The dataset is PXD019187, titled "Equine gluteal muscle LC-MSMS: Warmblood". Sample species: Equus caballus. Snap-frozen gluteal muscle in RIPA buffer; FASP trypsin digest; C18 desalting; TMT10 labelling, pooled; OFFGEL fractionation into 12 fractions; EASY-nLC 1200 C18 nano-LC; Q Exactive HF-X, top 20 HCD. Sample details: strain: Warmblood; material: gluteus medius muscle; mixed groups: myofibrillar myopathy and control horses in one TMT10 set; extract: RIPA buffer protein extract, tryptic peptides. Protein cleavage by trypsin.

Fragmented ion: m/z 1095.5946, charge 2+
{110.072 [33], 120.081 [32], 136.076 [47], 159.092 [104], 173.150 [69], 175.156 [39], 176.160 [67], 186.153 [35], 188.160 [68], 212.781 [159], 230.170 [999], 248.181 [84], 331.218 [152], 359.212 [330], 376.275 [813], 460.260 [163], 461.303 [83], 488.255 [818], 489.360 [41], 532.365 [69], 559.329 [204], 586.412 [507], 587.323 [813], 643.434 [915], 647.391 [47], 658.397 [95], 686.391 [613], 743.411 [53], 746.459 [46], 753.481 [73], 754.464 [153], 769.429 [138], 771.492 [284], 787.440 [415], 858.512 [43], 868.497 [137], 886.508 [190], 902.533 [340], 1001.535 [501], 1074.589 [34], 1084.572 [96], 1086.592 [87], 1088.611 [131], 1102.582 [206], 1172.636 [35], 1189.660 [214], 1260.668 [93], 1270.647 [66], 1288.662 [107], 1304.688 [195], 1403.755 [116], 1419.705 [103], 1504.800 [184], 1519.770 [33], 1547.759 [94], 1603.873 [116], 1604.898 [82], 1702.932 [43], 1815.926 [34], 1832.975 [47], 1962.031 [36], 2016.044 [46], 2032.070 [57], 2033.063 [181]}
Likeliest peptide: [+229.1629]-EEVVTVDTWMQGPLK[+229.1629], 0.99
Formula: C93[13C]8H162N20[15N]2O29S
Calculated monoisotopic mass: 2189.1808 Da
Precursor error: -2.8 ppm
Intensity explained: 88%
Backbone bonds with an ion: 14 of 14
Protein: Glutathione S-transferase (LOC100053249, F6VSN2)
Species: Equus caballus
Order taken from the database: none
Interpreted peaks: 159.092 (imm(W)), 230.170 (intact tag), 331.218 (a1), 359.212 (b1), 376.275 (y1), 460.260 (a2), 488.255 (b2), 489.360 (y2), 559.329 (a3), 586.412 (y3), 587.323 (b3), 643.434 (y4), 658.397 (a4), 686.391 (b4), 754.464 (y5-17), 769.429 (b5-18), 771.492 (y5), 787.440 (b5), 858.512 (a6), 868.497 (b6-18), 886.508 (b6), 902.533 (y6), 1001.535 (b7), 1074.589 (a8), 1084.572 (b8-18), 1086.592 (parent-18^2), 1088.611 (y7), 1102.582 (b8), 1172.636 (y8-17), 1189.660 (y8), 1260.668 (a9), 1270.647 (b9-18), 1288.662 (b9), 1304.688 (y9), 1403.755 (y10), 1419.705 (b10), 1504.800 (y11), 1519.770 (a11), 1547.759 (b11), 1603.873 (y12), 1604.898 (y12 iso1), 1702.932 (y13)